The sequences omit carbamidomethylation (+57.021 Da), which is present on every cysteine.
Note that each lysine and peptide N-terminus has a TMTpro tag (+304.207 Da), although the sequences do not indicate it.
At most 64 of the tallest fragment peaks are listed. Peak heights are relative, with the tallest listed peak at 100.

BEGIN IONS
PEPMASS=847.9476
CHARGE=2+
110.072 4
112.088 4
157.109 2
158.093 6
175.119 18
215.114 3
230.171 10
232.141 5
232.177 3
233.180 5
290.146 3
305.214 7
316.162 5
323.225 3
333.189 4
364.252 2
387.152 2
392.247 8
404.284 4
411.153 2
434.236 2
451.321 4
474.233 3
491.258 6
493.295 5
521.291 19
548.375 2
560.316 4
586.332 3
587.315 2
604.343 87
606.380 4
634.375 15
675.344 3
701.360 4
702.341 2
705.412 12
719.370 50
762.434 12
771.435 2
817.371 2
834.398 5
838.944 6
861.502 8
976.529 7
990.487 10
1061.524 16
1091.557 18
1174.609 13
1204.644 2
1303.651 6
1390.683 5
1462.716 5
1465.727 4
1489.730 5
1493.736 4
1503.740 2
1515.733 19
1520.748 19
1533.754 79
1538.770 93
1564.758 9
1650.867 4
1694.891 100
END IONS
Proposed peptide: SEIAGVDDLGTTGR
Probability: 0.99
PTMs: only the fixed ones
Elemental formula: C64[13C]7H120N18[15N]2O27
Calculated monoisotopic mass: 1693.8807 Da
Intensity explained: 62%
Backbone bonds with an ion: 13 of 13
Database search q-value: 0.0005
Protein match: NADH-ubiquinone oxidoreductase 75 kDa subunit, mitochondrial (NDUFS1, P28331)
Taxon: Homo sapiens
Peptide ends: one end was not made by the enzyme
Order not fixed by the main ion series: none
Annotated peaks: {"y1": 175.119, "y2": 232.141, "y3": 333.189, "y4": 434.236, "y5": 491.258, "y6": 604.343, "y7": 719.370, "y8": 834.398, "y10": 990.487, "y11": 1061.524, "y12": 1174.609, "y13": 1303.651, "b1": 392.247, "b2": 521.291, "b3": 634.375, "b4": 705.412, "b5": 762.434, "b6": 861.502, "b7": 976.529, "b8": 1091.557, "b9": 1204.644, "y1-H2O": 157.109, "y1-NH3": 158.093, "y2-NH3": 215.114, "y3-NH3": 316.162, "y5-NH3": 474.233, "y6-H2O": 586.332, "y6-NH3": 587.315, "y7-H2O": 701.360, "y7-NH3": 702.341, "y8-NH3": 817.371, "a1": 364.252, "a2": 493.295, "a3": 606.380, "p-H2O++": 838.944, "p": 1694.891, "int(GVDD)": 387.152, "imm. R-NH3": 112.088, "intact tag": 305.214}

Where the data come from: Species: Homo sapiens. Cleaved with trypsin. Run on Q Exactive HF-X. Multiply charged fragments may be listed at their singly charged m/z, since the data were charge-deconvoluted.